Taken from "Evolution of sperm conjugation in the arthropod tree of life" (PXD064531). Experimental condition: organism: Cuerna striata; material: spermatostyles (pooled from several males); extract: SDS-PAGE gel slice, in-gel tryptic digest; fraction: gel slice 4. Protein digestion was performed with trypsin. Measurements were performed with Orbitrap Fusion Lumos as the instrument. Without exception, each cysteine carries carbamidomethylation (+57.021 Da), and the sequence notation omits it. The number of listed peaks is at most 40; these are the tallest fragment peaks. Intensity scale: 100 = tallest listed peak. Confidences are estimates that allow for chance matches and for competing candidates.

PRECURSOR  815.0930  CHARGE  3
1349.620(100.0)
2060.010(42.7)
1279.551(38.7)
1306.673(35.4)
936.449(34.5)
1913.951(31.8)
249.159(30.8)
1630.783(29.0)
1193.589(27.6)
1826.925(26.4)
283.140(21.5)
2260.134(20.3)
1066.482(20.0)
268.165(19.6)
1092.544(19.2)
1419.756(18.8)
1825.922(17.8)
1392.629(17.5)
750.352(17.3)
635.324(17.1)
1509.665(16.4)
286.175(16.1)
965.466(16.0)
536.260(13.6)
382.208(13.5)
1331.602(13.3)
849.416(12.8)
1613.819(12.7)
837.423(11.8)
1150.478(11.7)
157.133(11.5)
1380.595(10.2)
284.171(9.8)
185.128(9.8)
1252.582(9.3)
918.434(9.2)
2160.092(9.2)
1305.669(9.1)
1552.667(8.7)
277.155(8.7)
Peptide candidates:
1) AITVFSPDGHLLQVEYAQEAVR 60%
Labelled peaks:
a2 157.133
b2 185.128
b3-H2O 268.165
b3 286.175
y8 965.466
y11 1305.669